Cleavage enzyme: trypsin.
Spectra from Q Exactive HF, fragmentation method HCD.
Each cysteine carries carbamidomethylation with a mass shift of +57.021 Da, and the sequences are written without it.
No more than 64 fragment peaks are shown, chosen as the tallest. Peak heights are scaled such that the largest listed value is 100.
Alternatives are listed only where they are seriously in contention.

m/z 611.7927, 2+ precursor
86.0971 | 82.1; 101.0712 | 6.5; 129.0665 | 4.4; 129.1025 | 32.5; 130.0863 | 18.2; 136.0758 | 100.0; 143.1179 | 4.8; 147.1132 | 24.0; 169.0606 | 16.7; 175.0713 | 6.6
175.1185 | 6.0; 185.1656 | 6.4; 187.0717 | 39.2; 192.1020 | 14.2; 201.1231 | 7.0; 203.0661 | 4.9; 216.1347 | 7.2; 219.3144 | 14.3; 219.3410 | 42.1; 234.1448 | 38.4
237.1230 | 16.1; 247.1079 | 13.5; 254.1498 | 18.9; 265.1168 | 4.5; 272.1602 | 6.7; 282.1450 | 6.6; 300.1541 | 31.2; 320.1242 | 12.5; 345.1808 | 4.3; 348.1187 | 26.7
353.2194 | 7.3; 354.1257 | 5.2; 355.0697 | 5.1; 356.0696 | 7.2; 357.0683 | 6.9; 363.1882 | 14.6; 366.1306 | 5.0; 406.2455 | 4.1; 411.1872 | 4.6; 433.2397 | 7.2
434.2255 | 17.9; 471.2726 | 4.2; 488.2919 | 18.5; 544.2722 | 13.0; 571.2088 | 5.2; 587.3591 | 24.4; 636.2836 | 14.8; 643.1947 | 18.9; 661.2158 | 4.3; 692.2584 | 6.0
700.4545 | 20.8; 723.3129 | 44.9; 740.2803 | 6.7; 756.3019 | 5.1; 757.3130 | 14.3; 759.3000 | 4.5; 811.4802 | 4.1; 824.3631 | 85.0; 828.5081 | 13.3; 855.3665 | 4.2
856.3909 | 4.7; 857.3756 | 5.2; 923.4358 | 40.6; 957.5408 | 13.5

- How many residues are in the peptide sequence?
  12 residues long.

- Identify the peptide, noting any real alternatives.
  1. EGIVTSSDASEK (prob. 90%)
2. EGIVTSSDAESK (prob. 5%)

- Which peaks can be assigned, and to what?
  immonium L/I (86.0971); y(1)-H2O (129.1025); y(1)-NH3 (130.0863); y(1) (147.1132); b(2)-H2O (169.0606); internal SS (175.0713); b(2) (187.0717); internal VT (201.1231); internal SD (203.0661); a(3) (272.1602); b(3)-H2O (282.1450); b(3) (300.1541); y(3)-H2O (345.1808); y(3) (363.1882); y(4) (434.2255); y(6) (636.2836); y(7) (723.3129); y(8) (824.3631); y(9) (923.4358)

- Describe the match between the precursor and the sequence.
  That is an error of -1.3 ppm, since the calculated m/z is 611.7935.

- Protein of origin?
  Heat shock protein 75 kDa, mitochondrial (Trap1, A1Z6L9), residues 438 to 449.

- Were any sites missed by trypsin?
  Count: 0.